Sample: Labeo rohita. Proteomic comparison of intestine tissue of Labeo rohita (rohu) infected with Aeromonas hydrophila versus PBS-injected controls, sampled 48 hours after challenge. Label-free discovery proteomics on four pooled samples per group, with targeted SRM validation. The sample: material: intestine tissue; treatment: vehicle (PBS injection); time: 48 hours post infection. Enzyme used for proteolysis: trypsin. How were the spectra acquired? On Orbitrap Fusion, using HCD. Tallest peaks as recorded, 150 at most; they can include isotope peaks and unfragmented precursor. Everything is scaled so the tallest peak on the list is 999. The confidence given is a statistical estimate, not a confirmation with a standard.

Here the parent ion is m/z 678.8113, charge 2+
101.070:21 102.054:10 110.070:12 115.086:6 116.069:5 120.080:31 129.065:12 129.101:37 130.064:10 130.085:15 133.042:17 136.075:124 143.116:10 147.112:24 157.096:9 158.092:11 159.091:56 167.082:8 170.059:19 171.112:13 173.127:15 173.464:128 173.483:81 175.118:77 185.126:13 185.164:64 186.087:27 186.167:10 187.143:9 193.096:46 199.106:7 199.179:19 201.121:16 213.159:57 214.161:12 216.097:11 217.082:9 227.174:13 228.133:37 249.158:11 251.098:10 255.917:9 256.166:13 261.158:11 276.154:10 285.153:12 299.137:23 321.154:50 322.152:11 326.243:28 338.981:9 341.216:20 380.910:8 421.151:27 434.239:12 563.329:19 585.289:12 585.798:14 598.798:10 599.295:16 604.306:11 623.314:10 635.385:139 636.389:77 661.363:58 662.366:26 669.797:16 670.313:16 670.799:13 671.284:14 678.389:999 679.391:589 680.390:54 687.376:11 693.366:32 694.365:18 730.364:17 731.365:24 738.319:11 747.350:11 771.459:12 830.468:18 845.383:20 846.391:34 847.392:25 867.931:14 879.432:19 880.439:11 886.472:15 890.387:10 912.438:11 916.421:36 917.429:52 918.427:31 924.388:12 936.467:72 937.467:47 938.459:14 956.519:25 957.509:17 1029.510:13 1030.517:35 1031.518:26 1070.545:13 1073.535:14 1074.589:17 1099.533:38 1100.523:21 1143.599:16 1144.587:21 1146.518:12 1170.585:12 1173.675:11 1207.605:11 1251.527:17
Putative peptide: C[Carbamidomethyl]PYGWTNFGVR (almost certain)
Formula: C62H85N17O16S | Explained intensity: 14% | Backbone bonds with an ion: 6 of 10 | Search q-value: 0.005 | Neutral mass: 1355.608 Da
Explained peaks: 120.080 immonium F | 133.042 a1 | 136.075 immonium Y | 158.092 y1-NH3 | 159.091 immonium W | 175.118 y1 | 421.151 b3 | 598.798 y10 2+ | 669.797 precursor-H2O 2+ | 693.366 y6 | 694.365 y6 M+1 | 879.432 y7 | 880.439 y7 M+1 | 936.467 y8 | 937.467 y8 M+1 | 1099.533 y9